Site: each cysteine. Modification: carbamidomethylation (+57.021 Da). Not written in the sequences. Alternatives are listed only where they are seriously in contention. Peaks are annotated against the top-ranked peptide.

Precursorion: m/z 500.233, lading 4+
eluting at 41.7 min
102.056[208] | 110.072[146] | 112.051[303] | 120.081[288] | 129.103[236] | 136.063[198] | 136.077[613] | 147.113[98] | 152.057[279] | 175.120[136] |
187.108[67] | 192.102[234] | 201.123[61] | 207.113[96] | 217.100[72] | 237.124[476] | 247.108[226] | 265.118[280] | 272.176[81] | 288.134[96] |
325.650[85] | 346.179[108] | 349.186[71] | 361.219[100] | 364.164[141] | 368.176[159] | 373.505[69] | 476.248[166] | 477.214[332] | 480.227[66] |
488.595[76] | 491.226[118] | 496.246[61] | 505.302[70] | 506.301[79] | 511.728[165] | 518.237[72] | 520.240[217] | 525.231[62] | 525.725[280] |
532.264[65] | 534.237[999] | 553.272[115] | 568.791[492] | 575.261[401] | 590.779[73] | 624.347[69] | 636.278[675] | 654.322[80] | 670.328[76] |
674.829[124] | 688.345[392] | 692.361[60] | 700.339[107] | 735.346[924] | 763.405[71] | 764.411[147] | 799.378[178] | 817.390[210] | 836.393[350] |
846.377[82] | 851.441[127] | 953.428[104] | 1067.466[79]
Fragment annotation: nothing assigned
Call: unknown

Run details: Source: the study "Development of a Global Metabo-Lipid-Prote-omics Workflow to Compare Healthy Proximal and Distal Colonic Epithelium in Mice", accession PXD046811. The sample is from Mus musculus. Recorded for this sample: genotype: wild type; health: healthy. Digestion of the proteins employed trypsin. Acquisition details: instrument Q Exactive HF-X, fragmentation HCD.